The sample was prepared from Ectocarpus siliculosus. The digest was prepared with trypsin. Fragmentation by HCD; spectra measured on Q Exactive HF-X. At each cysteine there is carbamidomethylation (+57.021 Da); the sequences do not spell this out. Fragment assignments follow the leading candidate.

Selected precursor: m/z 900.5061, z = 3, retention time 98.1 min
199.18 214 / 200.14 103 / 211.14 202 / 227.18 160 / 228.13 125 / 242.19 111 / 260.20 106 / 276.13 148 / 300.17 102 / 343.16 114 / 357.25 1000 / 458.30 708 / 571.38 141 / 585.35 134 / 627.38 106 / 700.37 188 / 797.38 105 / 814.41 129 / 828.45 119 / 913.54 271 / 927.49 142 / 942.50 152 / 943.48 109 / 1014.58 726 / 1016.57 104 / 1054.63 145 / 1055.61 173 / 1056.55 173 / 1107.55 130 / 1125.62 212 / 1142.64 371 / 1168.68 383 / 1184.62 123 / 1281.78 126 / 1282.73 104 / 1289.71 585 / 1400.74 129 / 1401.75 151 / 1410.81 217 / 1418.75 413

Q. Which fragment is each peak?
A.
260.20 → y2
357.25 → y3
458.30 → y4
571.38 → y5
913.54 → y8
1014.58 → y9
1142.64 → y10
1289.71 → y11
1418.75 → y12
227.18 → b2
1054.63 → b9
1168.68 → b10
1410.81 → b12
242.19 → y2-18
1125.62 → y10-17
1400.74 → y12-18
942.50 → b16-18^2
1056.55 → b18-17^2
199.18 → a2
200.14 → internal NL-28
211.14 → internal PL
228.13 → internal NL
276.13 → internal FQ
343.16 → internal NLD
700.37 → internal PLFNLD

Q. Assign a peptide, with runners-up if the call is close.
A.
1. LLKPLFNLDNIEFQTDNLLTPLK (99%)

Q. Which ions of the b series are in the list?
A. b2, b9, b10 and b12.